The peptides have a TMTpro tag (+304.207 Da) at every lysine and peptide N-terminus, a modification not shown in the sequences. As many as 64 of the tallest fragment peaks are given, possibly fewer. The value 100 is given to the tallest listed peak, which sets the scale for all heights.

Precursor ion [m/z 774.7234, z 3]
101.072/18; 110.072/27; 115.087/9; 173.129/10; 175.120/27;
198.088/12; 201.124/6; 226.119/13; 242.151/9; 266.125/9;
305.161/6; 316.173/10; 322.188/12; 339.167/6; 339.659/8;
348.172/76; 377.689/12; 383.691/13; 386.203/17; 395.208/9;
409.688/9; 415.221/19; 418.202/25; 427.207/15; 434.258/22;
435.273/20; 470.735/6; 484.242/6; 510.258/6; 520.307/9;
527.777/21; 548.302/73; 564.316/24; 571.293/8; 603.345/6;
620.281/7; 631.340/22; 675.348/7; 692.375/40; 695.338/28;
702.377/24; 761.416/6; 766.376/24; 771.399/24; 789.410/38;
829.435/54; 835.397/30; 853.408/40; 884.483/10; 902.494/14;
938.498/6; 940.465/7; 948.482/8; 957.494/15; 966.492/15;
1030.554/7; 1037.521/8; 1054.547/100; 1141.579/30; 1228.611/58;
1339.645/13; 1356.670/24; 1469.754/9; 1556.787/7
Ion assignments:
175.12  y1 +R
322.19  y2 +F
435.27  y3 +L
564.32  y4 +E
692.38  y5 +Q
829.44  y6 +H
415.22  y6++
957.49  y7 +Q
1054.55  y8 +P
527.78  y8++
1141.58  y9 +S
571.29  y9++
1228.61  y10 +S
1356.67  y11 +Q
1469.75  y12 +L
1556.79  y13 +S
434.26  b1 +E
548.30  b2 +N
695.34  b3 +M(ox)
766.38  b4 +A
853.41  b5 +S
966.49  b6 +L
305.16  y2-NH3
675.35  y5-NH3
940.47  y7-NH3
470.74  y7-NH3++
1037.52  y8-NH3
1339.65  y11-NH3
631.34  b3-CH4SO
702.38  b4-CH4SO
789.41  b5-CH4SO
835.40  b5-H2O
902.49  b6-CH4SO
948.48  b6-H2O
1030.55  b7-CH4SO
520.31  a2
938.50  a6
173.13  internal SL-CO
201.12  internal SL
226.12  internal PQ
242.15  internal LQ
266.13  internal QH
620.28  internal PQHQE
101.07  imm. Q
110.07  imm. H
Leading candidate: ENM(ox)ASLQSSPQHQELFR (prob. 0.99)
Backbone bonds with an ion: 16 of 16; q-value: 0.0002; Precursor neutral mass: 2321.148 Da

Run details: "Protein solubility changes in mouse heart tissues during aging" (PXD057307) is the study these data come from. The sample is from Mus musculus. Sample details: material: heart tissue; fraction: 31. Digestion: trypsin. Mass spectrometer: Q Exactive HF. Fragmentation method: HCD.